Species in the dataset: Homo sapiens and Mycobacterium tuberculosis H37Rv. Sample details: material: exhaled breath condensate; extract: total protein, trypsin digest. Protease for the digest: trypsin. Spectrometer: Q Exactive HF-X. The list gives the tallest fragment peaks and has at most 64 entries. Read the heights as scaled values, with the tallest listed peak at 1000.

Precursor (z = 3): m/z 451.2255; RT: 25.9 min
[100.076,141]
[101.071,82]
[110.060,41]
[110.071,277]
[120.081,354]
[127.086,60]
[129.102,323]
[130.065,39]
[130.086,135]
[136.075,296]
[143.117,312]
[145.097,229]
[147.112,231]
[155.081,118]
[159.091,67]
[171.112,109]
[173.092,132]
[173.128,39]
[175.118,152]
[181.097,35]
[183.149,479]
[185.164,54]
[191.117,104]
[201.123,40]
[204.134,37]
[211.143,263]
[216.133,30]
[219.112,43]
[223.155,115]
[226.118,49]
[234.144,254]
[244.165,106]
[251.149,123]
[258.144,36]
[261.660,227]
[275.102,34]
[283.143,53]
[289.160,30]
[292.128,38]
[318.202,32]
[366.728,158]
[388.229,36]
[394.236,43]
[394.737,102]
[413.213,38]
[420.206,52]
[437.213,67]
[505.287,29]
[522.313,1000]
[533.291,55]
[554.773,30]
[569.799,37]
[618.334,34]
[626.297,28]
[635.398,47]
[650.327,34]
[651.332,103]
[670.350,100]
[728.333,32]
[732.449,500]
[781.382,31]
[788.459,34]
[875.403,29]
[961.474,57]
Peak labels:
- imm Q, 101.071
- imm H, 110.071
- imm F, 120.081
- y1-H2O, 129.102
- y1-NH3, 130.086
- imm Y, 136.075
- a2, 145.097
- y1, 147.112
- b2-H2O, 155.081
- b2, 173.092
- a3, 216.133
- b3-H2O, 226.118
- y2, 234.144
- y5-H2O^2+, 258.144
- y4, 420.206
- HLAD internal, 437.213
- y5, 533.291
- y9^2+, 554.773
- y6, 670.350
- y7-NH3, 781.382
- y8, 961.474
Top hit: ATAFYQHLADSK, 0.99
Modified residues: none
Chemical formula: C61H90N16O19
Monoisotopic mass: 1350.6568 Da
Backbone bonds with an ion: 8 of 11
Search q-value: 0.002
Precursor neutral mass: 1350.655 Da